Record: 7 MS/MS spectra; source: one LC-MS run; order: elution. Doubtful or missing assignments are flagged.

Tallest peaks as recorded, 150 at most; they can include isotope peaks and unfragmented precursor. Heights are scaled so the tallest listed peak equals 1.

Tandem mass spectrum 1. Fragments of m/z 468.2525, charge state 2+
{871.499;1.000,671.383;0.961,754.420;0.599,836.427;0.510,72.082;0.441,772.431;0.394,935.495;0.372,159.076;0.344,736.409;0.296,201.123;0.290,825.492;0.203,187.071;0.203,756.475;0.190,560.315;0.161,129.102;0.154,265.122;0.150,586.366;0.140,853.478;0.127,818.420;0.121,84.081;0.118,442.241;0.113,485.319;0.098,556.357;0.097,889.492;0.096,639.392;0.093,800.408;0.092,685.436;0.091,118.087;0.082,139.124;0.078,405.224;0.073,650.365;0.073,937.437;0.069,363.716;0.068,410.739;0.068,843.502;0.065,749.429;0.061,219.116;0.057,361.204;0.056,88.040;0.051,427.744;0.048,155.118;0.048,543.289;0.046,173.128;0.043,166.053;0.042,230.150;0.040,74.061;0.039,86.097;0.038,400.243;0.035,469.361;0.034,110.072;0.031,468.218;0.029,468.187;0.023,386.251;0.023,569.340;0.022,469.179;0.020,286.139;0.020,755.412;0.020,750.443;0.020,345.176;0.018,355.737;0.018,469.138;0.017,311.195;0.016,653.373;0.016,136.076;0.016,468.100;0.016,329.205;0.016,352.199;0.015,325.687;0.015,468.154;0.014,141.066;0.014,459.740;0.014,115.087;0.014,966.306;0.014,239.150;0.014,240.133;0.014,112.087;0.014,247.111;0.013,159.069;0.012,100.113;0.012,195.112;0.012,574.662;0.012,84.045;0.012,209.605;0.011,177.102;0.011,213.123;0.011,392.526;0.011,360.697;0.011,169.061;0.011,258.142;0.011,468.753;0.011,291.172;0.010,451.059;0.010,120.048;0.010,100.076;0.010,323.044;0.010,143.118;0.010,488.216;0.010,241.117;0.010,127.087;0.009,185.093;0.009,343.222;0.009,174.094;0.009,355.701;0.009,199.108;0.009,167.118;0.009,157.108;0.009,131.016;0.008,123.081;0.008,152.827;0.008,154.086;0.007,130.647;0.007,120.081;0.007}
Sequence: DAVRTKM[Oxidation]V - 99%
Elemental formula: C38H70N12O13S | Calculated mass: 934.4906 Da
Fragment ions: 671.383 is b6, 754.420 is b7-CH4SO, 72.082 is imm V, 935.495 is parent, 159.076 is a2, 201.123 is y2-CH4SO, 187.071 is b2, 756.475 is y7-CH4SO, 265.122 is y2, 586.366 is y5-CH4SO, 818.420 is b7, 84.081 is imm K-NH3, 442.241 is b4, 485.319 is internal VRTK, 800.408 is b7-H2O, 685.436 is y6-CH4SO, 118.087 is y1, 650.365 is y5, 410.739 is y7++, 749.429 is y6, 88.040 is a1, 543.289 is b5, 74.061 is imm T, 386.251 is internal RTK, 286.139 is b3, 653.373 is b6-H2O, 325.687 is y5++, 459.740 is parent-NH3++, 112.087 is imm R-NH3, 247.111 is y2-H2O, 169.061 is b2-H2O, 258.142 is a3, 100.076 is y1-H2O

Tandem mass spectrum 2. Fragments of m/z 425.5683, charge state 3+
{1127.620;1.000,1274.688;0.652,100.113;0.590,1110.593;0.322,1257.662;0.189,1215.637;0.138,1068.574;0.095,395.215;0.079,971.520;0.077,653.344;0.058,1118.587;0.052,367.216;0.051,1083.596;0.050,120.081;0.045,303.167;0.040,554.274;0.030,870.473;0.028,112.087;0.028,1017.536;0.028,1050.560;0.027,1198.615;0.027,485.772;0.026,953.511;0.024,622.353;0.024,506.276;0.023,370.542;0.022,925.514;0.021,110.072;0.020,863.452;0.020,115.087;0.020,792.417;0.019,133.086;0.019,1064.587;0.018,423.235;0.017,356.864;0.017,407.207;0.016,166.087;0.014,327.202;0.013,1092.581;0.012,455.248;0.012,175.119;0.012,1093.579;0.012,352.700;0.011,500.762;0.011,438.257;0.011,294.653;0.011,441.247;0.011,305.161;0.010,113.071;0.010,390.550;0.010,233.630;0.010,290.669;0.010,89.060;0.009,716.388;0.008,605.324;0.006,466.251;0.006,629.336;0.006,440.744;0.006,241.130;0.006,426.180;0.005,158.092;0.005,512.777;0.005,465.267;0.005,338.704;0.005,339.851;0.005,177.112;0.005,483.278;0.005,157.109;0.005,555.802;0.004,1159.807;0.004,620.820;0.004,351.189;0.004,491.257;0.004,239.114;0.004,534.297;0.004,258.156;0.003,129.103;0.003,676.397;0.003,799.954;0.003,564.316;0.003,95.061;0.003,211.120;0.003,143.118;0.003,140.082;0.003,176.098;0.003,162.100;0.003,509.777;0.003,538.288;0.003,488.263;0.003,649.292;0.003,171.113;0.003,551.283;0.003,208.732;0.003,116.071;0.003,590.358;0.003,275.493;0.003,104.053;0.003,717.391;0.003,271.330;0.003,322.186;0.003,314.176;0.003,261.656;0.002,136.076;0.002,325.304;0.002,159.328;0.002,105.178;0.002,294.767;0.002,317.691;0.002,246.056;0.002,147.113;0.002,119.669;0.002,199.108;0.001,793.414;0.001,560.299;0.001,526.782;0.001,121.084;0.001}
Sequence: RTHARVMTRF - 90%
Elemental formula: C54H91N21O13S | Calculated mass: 1273.6826 Da
Fragment ions: 1274.688 is parent, 395.215 is b3, 653.344 is y5, 1118.587 is y9, 367.216 is a3, 120.081 is imm F, 303.167 is b5-NH3++, 554.274 is y4, 112.087 is imm R-NH3, 1017.536 is y8, 953.511 is b8, 622.353 is b5, 925.514 is a8, 110.072 is imm H, 863.452 is y7-NH3, 792.417 is y6-NH3, 423.235 is y3, 166.087 is y1, 1092.581 is b9-NH3, 1093.579 is b9-NH3 M+1, 352.700 is b6-NH3++, 500.762 is y8-NH3++, 438.257 is a4, 305.161 is y2-NH3, 233.630 is b4++, 605.324 is b5-NH3, 466.251 is b4, 440.744 is y7++, 241.130 is b2-NH3, 339.851 is y8+++, 258.156 is b2, 551.283 is y9-NH3++, 104.053 is imm M, 322.186 is y2, 793.414 is y6-NH3 M+1, 121.084 is imm F M+1

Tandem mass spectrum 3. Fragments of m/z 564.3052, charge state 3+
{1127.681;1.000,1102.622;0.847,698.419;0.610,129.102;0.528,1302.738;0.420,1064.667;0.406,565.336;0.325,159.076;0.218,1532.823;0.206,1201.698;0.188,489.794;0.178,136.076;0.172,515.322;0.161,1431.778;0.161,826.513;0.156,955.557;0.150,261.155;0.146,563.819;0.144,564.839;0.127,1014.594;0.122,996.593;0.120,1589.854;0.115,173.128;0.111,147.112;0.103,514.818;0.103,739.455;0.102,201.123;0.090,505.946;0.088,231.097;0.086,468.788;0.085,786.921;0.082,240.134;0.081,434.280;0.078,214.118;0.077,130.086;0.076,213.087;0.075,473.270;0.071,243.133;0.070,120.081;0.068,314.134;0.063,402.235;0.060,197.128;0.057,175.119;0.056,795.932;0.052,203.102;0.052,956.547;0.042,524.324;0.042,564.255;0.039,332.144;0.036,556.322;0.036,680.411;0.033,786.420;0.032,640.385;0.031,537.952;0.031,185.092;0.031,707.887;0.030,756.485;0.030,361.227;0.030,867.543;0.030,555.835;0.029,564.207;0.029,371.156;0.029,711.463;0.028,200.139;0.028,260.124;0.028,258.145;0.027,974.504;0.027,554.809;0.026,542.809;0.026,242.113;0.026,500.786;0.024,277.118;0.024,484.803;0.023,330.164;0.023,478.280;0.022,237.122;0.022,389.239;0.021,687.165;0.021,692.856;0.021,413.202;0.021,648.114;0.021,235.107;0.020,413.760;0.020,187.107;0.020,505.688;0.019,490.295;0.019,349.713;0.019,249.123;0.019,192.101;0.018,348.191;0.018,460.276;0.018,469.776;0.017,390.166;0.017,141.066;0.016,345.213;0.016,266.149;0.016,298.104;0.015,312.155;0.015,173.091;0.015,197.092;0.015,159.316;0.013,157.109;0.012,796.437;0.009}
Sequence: TGTETVFEKPKAGPTK - 99%
Elemental formula: C75H123N19O25 | Calculated mass: 1689.8938 Da
Fragment ions: 1102.622 is y10, 698.419 is y7, 129.102 is y1-H2O, 1302.738 is y12, 159.076 is b2, 1532.823 is y14, 1201.698 is y11, 1431.778 is y13, 826.513 is y8, 955.557 is y9, 1589.854 is y15, 173.128 is internal TV-CO, 147.112 is y1, 201.123 is internal TV, 231.097 is internal TE, 786.921 is y15-NH3++, 240.134 is internal EK-H2O, 130.086 is y1-NH3, 213.087 is internal TE-H2O, 473.270 is y5, 120.081 is imm F, 314.134 is internal TET-H2O, 402.235 is y4, 203.102 is internal TE-CO, 332.144 is internal TET, 680.411 is y7-H2O, 786.420 is y15-H2O++, 707.887 is y13-NH3++, 371.156 is b4-H2O, 200.139 is internal KA, 260.124 is b3, 258.145 is internal EK, 542.809 is y10-H2O++, 242.113 is b3-H2O, 277.118 is internal FE, 330.164 is internal ETV, 478.280 is y9++, 413.760 is y8++, 349.713 is y7++, 249.123 is internal FE-CO, 348.191 is internal TVF, 141.066 is b2-H2O, 345.213 is y3, 312.155 is internal ETV-H2O

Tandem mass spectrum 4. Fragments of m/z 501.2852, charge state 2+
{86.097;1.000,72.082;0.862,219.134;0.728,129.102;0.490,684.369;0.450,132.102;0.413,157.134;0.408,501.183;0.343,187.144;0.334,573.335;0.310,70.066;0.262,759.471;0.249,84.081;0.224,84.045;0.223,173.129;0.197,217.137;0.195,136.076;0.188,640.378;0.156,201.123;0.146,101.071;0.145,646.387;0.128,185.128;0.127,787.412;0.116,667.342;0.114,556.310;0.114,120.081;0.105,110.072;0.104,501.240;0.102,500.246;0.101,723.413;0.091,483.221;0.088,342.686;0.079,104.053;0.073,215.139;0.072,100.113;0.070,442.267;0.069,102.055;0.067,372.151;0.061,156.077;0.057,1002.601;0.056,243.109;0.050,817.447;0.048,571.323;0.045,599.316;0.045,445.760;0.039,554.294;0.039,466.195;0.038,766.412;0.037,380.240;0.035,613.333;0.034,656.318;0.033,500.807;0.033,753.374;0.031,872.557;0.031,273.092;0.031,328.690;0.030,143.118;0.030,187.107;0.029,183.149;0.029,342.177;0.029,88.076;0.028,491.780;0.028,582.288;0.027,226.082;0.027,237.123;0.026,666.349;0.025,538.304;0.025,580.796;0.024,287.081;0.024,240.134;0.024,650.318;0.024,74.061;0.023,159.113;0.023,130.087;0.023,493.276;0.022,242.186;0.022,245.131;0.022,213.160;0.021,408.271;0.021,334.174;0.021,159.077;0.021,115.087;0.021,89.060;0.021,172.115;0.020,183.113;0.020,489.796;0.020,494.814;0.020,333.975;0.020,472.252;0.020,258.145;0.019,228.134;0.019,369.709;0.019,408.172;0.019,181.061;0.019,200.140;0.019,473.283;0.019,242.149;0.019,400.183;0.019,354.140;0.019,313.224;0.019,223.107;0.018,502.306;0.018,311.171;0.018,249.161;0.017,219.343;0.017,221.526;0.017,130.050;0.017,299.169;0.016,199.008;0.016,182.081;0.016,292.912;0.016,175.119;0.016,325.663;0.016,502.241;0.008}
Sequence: ALKENQVSL - 99%
Elemental formula: C43H76N12O15 | Calculated mass: 1000.5553 Da
Fragment ions: 86.097 is imm L/I, 72.082 is imm V, 219.134 is y2, 684.369 is b6, 132.102 is y1, 157.134 is a2, 84.081 is imm K-NH3, 84.045 is imm E-H2O, 201.123 is y2-H2O, 101.071 is imm Q, 185.128 is b2, 667.342 is b6-NH3, 556.310 is b5, 500.246 is internal KENQ, 342.686 is b6++, 442.267 is b4, 102.055 is imm E, 372.151 is internal ENQ, 243.109 is internal NQ, 817.447 is y7, 766.412 is b7-NH3, 187.107 is internal VS, 342.177 is internal NQV, 538.304 is b5-H2O, 240.134 is internal KE-H2O, 159.113 is internal VS-CO, 242.186 is internal LK, 334.174 is b6-NH3++, 258.145 is internal KE, 228.134 is internal QV, 200.140 is internal QV-CO, 354.140 is internal ENQ-H2O, 313.224 is b3

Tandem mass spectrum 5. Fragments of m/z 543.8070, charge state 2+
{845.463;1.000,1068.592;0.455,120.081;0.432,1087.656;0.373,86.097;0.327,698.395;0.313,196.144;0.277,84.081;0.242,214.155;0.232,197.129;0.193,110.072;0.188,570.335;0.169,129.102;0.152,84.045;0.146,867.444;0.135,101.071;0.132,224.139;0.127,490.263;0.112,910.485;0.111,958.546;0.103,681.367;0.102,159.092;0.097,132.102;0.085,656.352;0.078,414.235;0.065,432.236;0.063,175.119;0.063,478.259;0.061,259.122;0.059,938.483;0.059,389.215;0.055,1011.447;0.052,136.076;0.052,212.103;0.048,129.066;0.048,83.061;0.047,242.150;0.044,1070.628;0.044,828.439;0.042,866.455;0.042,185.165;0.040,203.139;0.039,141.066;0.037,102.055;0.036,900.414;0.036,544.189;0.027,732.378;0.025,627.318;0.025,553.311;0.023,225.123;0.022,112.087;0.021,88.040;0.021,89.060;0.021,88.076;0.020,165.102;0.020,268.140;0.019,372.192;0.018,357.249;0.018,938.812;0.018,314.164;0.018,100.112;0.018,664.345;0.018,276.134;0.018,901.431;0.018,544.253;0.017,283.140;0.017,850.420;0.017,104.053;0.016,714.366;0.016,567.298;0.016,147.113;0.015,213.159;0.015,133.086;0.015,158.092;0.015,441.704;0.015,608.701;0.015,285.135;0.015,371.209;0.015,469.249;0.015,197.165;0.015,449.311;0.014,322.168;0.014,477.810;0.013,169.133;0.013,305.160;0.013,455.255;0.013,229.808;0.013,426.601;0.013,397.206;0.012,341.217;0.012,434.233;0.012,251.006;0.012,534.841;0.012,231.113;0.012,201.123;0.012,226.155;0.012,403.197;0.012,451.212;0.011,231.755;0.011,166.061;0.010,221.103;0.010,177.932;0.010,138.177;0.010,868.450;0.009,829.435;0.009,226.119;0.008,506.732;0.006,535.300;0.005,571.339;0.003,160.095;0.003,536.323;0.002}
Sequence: QLFQRPNAL - 99%
Elemental formula: C49H79N15O13 | Calculated mass: 1085.5982 Da
Fragment ions: 845.463 is y7, 120.081 is imm F, 86.097 is imm L/I, 698.395 is y6, 214.155 is a2, 570.335 is y5, 84.045 is imm Q-NH3, 867.444 is b7-NH3, 101.071 is a1, 224.139 is b2-H2O, 958.546 is y8, 681.367 is y6-NH3, 132.102 is y1, 656.352 is b5-NH3, 414.235 is y4, 432.236 is internal FQR, 478.259 is b8++, 938.483 is b8-NH3, 389.215 is b3, 212.103 is internal PN, 242.150 is b2, 828.439 is y7-NH3, 866.455 is b7-H2O, 203.139 is y2, 553.311 is y5-NH3, 225.123 is b2-NH3, 112.087 is imm R-NH3, 372.192 is b3-NH3, 276.134 is internal FQ, 283.140 is internal PNA, 371.209 is b3-H2O, 469.249 is b8-H2O++, 397.206 is y4-NH3, 868.450 is b7-NH3 M+1, 829.435 is y7-NH3 M+1, 571.339 is y5 M+1

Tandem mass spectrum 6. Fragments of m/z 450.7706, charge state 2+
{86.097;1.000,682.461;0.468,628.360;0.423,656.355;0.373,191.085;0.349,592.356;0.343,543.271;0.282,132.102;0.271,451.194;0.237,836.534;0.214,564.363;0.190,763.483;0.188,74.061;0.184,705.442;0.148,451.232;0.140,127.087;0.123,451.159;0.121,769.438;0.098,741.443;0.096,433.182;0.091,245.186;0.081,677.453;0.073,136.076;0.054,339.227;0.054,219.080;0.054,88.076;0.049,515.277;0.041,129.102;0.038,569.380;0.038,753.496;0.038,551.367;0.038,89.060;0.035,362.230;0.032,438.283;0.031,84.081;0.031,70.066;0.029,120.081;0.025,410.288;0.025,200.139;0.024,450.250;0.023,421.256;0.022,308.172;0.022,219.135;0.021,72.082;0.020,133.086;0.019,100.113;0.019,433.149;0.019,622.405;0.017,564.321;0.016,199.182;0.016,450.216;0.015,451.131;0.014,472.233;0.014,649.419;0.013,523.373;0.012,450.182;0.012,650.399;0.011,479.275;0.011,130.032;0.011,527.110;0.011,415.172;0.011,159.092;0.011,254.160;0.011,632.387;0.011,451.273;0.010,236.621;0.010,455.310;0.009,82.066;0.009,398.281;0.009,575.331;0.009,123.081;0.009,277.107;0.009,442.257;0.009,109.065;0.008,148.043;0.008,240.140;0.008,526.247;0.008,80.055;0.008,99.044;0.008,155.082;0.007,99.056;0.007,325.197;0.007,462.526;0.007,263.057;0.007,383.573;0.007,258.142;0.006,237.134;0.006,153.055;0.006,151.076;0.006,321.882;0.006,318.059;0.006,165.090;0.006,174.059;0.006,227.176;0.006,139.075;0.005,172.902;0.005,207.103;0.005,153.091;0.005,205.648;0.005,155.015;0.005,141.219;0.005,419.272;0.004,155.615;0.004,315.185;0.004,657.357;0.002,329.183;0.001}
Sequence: M[Oxidation]APRALLL - 99%
Elemental formula: C40H73N11O10S | Calculated mass: 899.5263 Da
Fragment ions: 86.097 is imm L/I, 682.461 is y6, 628.360 is a6, 656.355 is b6, 191.085 is a2, 592.356 is b6-CH4SO, 543.271 is b5, 132.102 is y1, 705.442 is b7-CH4SO, 769.438 is b7, 741.443 is a7, 245.186 is y2, 219.080 is b2, 515.277 is a5, 753.496 is y7, 551.367 is internal PRALL, 438.283 is internal PRAL, 70.066 is imm P, 472.233 is b4, 479.275 is b5-CH4SO, 254.160 is internal PR, 236.621 is b4++, 442.257 is parent-NH3++, 526.247 is b5-NH3, 155.082 is b2-CH4SO, 325.197 is internal APR, 227.176 is y2-H2O, 657.357 is b6 M+1

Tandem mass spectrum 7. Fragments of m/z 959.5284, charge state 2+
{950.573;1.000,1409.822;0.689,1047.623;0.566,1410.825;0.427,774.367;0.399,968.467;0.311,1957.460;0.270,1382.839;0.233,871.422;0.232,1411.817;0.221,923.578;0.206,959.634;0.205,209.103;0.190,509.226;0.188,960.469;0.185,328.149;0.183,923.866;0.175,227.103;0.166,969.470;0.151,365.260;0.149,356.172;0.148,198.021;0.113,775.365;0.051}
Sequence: TAGIQRIPLPPPPAPETY - 60% or something else - 40%
Fragment ions: 950.573 is b9, 1409.822 is b14, 1047.623 is b10, 1410.825 is b14 M+1, 774.367 is y7, 968.467 is y9, 871.422 is y8, 1411.817 is b14 M+2, 509.226 is y4, 328.149 is internal PET, 227.103 is internal PE, 969.470 is y9 M+1, 775.365 is y7 M+1

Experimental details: Sample from Homo sapiens. Survey of the MHC class I immunopeptidome of primary high-grade serous ovarian cancer tumors to find tumor-specific antigens, including those from non-exonic and aberrantly expressed sequences. Each tumor was analysed separately, with some tumors injected twice; there are no treatment or control groups. Conditions of this sample: material: ovarian tumor tissue; clinical group: high-grade serous ovarian carcinoma; extract: MHC class I immunoprecipitated peptides (W6/32). Digestion enzyme: none used. Measured on Q Exactive HF.